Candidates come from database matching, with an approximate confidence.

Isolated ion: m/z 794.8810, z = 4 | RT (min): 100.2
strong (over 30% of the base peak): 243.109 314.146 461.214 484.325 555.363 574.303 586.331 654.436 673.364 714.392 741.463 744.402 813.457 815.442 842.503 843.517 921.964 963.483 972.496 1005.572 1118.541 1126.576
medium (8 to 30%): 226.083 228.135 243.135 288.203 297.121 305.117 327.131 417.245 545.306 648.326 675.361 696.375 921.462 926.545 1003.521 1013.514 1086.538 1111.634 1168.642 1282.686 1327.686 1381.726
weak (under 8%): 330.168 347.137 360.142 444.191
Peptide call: NQAFIEMNTEEAANTMVNYYTSVAPVLR
Confidence: firm, 99%
Mods: none; Elemental formula: C138H214N36O46S2; Calculated mass: 3175.4954 Da; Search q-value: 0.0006; Source protein: Polypyrimidine tract-binding protein 1 (Ptbp1, P17225); Organism: Mus musculus; Precursor neutral mass: 3175.495 Da; Order not shown by the fragments: N1-Q2, E6-V17, P25-V26, L27-R28
What each peak is:
ion	m/z
b2-NH3	226.083
b2	243.109
internal IE	243.135
y2	288.203
b3-NH3	297.121
b3	314.146
internal MNT	347.137
internal TEE	360.142
b4-NH3	444.191
b4	461.214
y4	484.325
y5	555.363
b5	574.303
y6	654.436
y7	741.463
y8	842.503
y9	1005.572
y10	1168.642
y11	1282.686

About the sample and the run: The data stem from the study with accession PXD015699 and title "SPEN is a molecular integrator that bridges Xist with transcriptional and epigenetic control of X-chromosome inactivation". Sample species: Mus musculus. Sample conditions: material: nuclear extract; extract: GFP-trap immunoprecipitate. Protease used: trypsin. Measured on Q Exactive HF-X (HCD).